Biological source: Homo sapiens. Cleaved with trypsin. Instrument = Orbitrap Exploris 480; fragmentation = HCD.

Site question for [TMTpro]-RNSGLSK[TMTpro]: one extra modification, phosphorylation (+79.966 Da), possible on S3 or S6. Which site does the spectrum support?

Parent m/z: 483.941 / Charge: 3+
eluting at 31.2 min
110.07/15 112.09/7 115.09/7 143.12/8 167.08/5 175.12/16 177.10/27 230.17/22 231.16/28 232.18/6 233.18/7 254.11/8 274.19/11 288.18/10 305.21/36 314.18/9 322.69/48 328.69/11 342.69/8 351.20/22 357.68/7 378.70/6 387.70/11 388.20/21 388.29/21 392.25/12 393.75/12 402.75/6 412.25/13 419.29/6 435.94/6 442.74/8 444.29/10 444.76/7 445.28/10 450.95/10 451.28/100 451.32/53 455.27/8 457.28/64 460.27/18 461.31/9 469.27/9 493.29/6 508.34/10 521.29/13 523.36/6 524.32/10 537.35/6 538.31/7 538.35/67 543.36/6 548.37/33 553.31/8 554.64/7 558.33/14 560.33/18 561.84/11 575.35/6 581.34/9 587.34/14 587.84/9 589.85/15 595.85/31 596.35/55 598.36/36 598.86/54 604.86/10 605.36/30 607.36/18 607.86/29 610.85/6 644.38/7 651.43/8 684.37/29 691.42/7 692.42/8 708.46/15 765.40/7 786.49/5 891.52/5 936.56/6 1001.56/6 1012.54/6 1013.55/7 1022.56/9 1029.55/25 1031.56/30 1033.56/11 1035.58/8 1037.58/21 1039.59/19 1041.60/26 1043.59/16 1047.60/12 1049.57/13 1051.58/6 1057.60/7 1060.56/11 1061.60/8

The signal assigned to y(2) at 538.35, y(3) at 651.43 and y(4) at 708.46 is compatible with S3 and not with S6. So it is S3: [TMTpro]-RNS[Phospho]GLSK[TMTpro].

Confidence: firm, 99%
Marked peaks: 112.09 R-NH3 immonium, 231.16 b(1)++, 288.18 b(2)++, 305.21 whole tag, 322.69 b(3)-H3PO4++, 351.20 b(4)-H3PO4++, 451.28 parent-H3PO4+++, 451.32 y(1), 461.31 b(1), 538.35 y(2), 558.33 b(2)-NH3, 575.35 b(2), 644.38 b(3)-H3PO4, 651.43 y(3), 708.46 y(4), 891.52 y(6)-H3PO4